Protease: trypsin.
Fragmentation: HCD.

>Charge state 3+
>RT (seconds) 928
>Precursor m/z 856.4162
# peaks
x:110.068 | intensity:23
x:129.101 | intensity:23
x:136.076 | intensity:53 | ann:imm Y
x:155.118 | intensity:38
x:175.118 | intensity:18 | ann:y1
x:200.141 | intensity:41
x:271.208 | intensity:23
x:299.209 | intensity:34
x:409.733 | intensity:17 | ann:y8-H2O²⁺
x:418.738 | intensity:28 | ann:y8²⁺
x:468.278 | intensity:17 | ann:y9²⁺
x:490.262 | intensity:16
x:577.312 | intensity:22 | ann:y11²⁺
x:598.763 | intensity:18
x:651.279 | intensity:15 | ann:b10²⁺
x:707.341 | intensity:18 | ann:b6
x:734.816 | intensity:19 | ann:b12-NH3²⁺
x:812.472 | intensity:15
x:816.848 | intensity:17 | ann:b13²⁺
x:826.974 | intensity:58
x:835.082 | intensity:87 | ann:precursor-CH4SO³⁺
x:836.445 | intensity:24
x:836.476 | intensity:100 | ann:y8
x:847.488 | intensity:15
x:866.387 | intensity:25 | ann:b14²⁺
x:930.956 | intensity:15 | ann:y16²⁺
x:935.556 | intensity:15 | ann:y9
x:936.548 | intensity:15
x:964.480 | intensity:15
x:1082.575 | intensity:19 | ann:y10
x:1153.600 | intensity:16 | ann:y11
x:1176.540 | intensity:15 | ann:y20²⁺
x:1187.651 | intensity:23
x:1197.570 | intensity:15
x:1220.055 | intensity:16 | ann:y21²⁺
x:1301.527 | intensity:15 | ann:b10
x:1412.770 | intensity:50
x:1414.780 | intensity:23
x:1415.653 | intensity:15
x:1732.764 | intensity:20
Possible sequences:
- KSVDNYQEC(+71.04)YLAM(+15.99)VPSHAVVAR (35%)
- something else (65%)